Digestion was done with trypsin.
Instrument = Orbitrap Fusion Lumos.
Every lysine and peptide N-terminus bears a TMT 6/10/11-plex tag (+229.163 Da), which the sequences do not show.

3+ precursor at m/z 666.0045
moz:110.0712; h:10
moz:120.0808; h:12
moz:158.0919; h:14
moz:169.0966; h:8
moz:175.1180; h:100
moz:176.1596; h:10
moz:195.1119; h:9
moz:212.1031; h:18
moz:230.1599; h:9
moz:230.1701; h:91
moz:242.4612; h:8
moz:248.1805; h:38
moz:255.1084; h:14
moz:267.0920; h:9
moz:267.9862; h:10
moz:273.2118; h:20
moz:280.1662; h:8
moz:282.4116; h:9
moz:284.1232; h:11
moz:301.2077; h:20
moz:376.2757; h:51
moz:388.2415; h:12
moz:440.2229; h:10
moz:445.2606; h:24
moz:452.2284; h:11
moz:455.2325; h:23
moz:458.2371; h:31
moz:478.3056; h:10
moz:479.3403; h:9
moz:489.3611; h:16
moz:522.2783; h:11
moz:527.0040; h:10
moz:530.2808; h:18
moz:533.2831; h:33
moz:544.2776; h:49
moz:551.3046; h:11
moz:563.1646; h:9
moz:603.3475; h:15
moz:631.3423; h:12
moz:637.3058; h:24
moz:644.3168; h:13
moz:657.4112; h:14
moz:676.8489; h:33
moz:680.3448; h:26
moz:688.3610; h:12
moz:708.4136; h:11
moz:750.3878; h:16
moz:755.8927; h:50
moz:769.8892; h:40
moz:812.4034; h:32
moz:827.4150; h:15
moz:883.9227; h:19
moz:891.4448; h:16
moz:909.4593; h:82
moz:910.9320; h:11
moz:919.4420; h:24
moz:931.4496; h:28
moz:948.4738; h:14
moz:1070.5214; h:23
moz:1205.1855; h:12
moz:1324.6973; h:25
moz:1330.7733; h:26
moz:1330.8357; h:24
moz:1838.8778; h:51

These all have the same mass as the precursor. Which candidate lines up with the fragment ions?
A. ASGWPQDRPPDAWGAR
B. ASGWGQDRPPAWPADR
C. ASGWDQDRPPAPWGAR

B fits best. Matched b and y fragment ions: 5 for A, 16 for B and 5 for C.

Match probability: 0.99
Peak identities: [(175.1180, "y1 +R"), (458.2371, "y4 +PAD"), (644.3168, "y5 +W"), (812.4034, "y7 +PA"), (909.4593, "y8 +P"), (455.2325, "y8++"), (533.2831, "y9++ +R"), (301.2077, "b1 +A"), (388.2415, "b2 +S"), (445.2606, "b3 +G"), (631.3423, "b4 +W"), (688.3610, "b5 +G"), (931.4496, "b7 +QD"), (544.2776, "b8++ +R"), (676.8489, "b11++ +PPA"), (769.8892, "b12++ +W"), (158.0919, "y1-NH3"), (440.2229, "y4-H2O"), (891.4448, "y8-H2O"), (1070.5214, "b8-NH3"), (273.2118, "a1"), (603.3475, "a4"), (169.0966, "PA internal"), (195.1119, "PP internal"), (284.1232, "PAD internal"), (452.2284, "PPAW internal"), (230.1701, "tag ion")]